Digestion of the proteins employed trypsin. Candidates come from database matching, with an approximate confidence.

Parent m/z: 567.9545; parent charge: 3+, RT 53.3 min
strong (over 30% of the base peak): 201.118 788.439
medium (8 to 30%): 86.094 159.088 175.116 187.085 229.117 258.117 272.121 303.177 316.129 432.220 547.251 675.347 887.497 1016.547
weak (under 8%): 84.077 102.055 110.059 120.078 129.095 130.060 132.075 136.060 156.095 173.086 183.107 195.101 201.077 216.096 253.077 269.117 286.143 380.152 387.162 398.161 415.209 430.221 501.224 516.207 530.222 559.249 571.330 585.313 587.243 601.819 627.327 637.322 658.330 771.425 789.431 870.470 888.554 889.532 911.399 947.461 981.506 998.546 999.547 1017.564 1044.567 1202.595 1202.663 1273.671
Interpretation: DLAEAWEVLKDEQR
Confidence: very high
Modified residues: none
Elemental formula: C74H116N20O26
Theoretical neutral mass: 1700.8370 Da
Precursor error: +2.8 ppm
Backbone bonds with an ion: 11 of 13
Stretches of unproven order: D1-L2, A3-E4
Interpreted peaks: 86.094 = L/I immonium, 102.055 = E immonium, 175.116 = y1, 201.118 = a2, 229.117 = b2, 272.121 = int. AEA, 286.143 = y2-NH3, 303.177 = y2, 316.129 = int. WE, 387.162 = int. EAW, 415.209 = y3-NH3, 432.220 = y3, 501.224 = int. KDEQ, 516.207 = int. EAWE, 530.222 = y4-NH3, 547.251 = y4, 601.819 = y9++, 627.327 = b11-NH3++, 637.322 = y10++, 658.330 = y5-NH3, 675.347 = y5, 771.425 = y6-NH3, 788.439 = y6, 789.431 = y6 isotope, 870.470 = y7-NH3, 887.497 = y7, 998.546 = y8-H2O, 999.547 = y8-NH3, 1016.547 = y8, 1017.564 = y8 isotope, 1202.595 = y9, 1273.671 = y10